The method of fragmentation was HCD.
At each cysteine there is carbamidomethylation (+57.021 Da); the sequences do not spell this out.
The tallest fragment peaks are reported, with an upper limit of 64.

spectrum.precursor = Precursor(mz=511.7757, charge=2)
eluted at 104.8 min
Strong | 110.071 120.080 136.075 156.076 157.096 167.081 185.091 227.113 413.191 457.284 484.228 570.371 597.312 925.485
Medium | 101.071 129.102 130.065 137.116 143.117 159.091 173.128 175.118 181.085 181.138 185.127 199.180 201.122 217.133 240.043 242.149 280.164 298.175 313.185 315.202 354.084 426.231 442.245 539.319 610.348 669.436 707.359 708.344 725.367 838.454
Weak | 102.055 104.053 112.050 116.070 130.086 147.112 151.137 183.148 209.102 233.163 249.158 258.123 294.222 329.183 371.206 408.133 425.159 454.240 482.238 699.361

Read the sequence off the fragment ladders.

Charge 2+ and m/z 511.7757 put the neutral mass of the precursor at 1021.537 Da.

Reading the y ions from the C-terminus, with water plus a proton (19.018) as the start:
y1 156.076: +137.058 = H
y2 227.113: +71.037 = A
y3 413.191: +186.078 = W
y4 484.228: +71.037 = A
y5 597.312: +113.084 = L/I
y6 725.367: +128.055 = Q
y7 838.454: +113.087 = L/I
y8 925.485: +87.031 = S
Intact peptide (MH+) less the final y ion: 97.06 = P

b series from the N-terminal end, starting value H+ (1.007):
b2 185.091: +184.084 = maybe P + S; order not shown
b3 298.175: +113.084 = L/I
b4 426.231: +128.056 = Q
b5 539.319: +113.088 = L/I
b6 610.348: +71.029 = A
Subtract the last b ion from the whole peptide (MH+, less water): 394.19 = a gap (residues unknown)

For the matched peptide, PSLQLAWAH, the calculated mass is 1021.535 Da. Telling L from I takes more than these masses.

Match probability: 99%
Fragment assignments: 101.071 Q immonium, 110.071 H immonium, 156.076 y1, 157.096 a2, 159.091 W immonium, 167.081 b2-H2O, 173.128 int. SL-CO, 185.091 b2, 185.127 int. LA, 201.122 int. SL, 209.102 y2-H2O, 227.113 y2, 242.149 int. LQ, 258.123 int. AW, 280.164 b3-H2O, 298.175 b3, 313.185 int. QLA, 329.183 int. SLQ, 371.206 int. LAW, 413.191 y3, 426.231 b4, 442.245 int. LAWA, 454.240 y8-H2O++, 484.228 y4, 539.319 b5, 597.312 y5, 610.348 b6, 708.344 y6-NH3, 725.367 y6, 838.454 y7, 925.485 y8